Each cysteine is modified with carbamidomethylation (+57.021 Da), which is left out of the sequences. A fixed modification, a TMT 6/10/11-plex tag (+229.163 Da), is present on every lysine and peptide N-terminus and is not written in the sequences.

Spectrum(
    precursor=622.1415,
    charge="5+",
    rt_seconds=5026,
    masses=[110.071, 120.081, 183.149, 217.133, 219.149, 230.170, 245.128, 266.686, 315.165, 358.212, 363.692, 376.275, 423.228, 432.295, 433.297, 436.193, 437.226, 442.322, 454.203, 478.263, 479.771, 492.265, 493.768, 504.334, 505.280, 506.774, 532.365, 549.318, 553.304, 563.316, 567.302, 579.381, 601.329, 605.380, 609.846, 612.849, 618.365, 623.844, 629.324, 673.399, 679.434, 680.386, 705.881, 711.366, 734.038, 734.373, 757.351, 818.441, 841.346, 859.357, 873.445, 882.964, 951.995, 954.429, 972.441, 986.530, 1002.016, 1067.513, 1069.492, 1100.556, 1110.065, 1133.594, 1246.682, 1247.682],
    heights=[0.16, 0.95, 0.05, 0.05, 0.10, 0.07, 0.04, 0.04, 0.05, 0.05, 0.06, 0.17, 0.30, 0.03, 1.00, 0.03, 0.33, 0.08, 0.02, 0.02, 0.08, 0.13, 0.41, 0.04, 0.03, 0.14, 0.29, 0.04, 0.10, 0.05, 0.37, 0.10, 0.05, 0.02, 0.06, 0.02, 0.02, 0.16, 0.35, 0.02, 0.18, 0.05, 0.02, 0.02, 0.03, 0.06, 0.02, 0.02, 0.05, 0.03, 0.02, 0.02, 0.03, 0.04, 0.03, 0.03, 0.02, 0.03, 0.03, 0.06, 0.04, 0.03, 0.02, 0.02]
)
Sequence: FDHPFLFIIFEEHTQSPIFVGK
Posterior probability: 0.50
Next best: FDHPFLFIIFEEHTQSPLFVGK, 0.50
I/L variants: identical fragment masses.
Measured neutral mass: 3105.671 Da
Interpreted peaks, assuming the first: {"y2": 433.297, "imm. F": 120.081, "b6++": 493.768, "b7++": 567.302, "b3": 629.324, "b5++": 437.226, "y3": 532.365, "y4": 679.434, "y1": 376.275, "imm. H": 110.071, "b8++": 623.844, "b2": 492.265, "cleaved tag": 230.170, "b4++": 363.692, "b16-H2O++": 1100.556, "b9++": 680.386, "internal-PFL": 358.212, "b3++": 315.165, "a3": 601.329, "internal-PF-CO": 217.133, "y3++": 266.686, "internal-PF": 245.128, "b7": 1133.594, "b6": 986.530, "internal-PFLF": 505.280, "b5": 873.445, "b8 isotope": 1247.682, "internal-PFLFI": 618.365, "b12++": 882.964, "internal-HTQS": 454.203, "b14++": 1002.016, "b11++": 818.441, "b8": 1246.682}

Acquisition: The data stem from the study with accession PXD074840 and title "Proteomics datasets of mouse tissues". The biological source of the sample is Mus musculus. Conditions of this sample: strain: C57BL/6N; sex: male and female mixed in TMT set. The proteins were cleaved with trypsin. The spectra come from Orbitrap Exploris 240, and fragmentation was by HCD.